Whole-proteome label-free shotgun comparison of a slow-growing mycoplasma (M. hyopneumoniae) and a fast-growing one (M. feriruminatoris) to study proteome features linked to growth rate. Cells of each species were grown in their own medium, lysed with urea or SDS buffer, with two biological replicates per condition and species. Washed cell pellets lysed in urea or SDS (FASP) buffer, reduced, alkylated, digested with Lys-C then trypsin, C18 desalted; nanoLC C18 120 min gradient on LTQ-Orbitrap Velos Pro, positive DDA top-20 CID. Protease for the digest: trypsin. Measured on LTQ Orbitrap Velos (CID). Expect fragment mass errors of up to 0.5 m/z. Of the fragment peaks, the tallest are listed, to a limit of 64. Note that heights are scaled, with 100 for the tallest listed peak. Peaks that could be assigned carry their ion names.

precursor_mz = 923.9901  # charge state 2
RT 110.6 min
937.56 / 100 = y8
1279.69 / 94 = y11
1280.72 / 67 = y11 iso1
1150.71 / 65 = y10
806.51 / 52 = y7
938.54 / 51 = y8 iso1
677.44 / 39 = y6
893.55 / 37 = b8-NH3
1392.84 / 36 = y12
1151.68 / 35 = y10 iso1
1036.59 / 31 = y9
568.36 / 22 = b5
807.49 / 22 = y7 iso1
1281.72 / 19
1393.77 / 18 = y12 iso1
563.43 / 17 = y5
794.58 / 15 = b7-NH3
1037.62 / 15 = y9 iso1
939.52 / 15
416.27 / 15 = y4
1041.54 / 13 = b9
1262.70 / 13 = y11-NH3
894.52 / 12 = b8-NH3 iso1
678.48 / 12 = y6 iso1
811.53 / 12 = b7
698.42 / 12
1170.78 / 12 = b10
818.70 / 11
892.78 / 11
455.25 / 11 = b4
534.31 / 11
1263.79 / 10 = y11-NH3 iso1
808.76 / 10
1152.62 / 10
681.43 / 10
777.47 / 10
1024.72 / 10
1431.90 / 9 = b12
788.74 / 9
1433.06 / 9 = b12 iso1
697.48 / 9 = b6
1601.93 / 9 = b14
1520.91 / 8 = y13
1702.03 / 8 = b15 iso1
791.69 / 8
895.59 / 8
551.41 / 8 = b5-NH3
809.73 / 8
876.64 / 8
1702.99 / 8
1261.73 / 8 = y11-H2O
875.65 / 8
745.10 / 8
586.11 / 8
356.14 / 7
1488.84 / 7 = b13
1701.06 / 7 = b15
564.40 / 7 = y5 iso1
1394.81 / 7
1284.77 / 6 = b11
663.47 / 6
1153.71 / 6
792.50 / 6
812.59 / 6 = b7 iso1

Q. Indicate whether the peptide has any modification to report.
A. No, there is none to report.

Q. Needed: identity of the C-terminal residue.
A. Residue: lysine (K).

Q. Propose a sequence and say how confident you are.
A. LVNQIENVMENFGLVK [very high, 99%]

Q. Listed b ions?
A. b4, b5, b6, b7, b9, b10, b11, b12, b13, b14 and b15.

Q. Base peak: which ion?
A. What appears at m/z 937.56 is y8, namely the last 8 residues (MENFGLVK), charge 1+.